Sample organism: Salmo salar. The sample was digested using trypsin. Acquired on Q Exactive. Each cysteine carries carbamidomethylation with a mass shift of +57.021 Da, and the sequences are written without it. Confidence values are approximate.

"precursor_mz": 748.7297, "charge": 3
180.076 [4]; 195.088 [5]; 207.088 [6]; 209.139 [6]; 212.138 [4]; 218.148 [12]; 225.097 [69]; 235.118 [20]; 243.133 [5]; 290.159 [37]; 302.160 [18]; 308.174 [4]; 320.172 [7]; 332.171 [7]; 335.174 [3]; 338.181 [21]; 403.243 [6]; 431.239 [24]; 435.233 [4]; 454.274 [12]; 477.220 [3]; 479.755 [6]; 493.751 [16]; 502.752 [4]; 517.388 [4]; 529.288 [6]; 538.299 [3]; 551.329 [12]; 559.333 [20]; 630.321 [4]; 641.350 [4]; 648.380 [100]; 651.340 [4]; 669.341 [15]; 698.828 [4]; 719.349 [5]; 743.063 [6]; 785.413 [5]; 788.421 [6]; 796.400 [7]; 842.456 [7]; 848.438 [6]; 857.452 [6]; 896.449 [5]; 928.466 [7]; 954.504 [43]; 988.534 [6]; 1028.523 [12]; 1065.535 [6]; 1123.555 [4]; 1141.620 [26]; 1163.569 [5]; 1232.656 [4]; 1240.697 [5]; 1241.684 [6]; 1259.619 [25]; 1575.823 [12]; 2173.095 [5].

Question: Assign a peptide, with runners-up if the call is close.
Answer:
#1 HSLPPHPTHVLGEGHPPHVKA (prob. 0.99)

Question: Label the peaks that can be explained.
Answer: y(6) at 648.380; b(2) at 225.097; y(11) at 1141.620; int PPHV at 431.239; b(3) at 338.181; int PH at 235.118; int PPHVK at 559.333; b(9)-H2O 2+ at 493.751; b(6) at 669.341; y(5) at 551.329; y(10) at 1028.523; y(2) at 218.148; y(15) at 1575.823; y(4) at 454.274; y(8) at 842.456; int PPH at 332.171; b(3)-H2O at 320.172; b(2)-H2O at 207.088; p-NH3 3+ at 743.063; y(15) 2+ at 788.421; y(16)-NH3 2+ at 848.438; int GH at 195.088; a(6) at 641.350; b(4) at 435.233; b(6)-H2O at 651.340; b(9) 2+ at 502.752; b(6) 2+ at 335.174

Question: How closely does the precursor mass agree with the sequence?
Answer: Calculated m/z: 748.7310; error: -1.8 ppm.

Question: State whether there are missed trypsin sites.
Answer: 1 missed, following K20.

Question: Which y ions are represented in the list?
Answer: y2, y4, y5, y6, y8, y10, y11 and y15.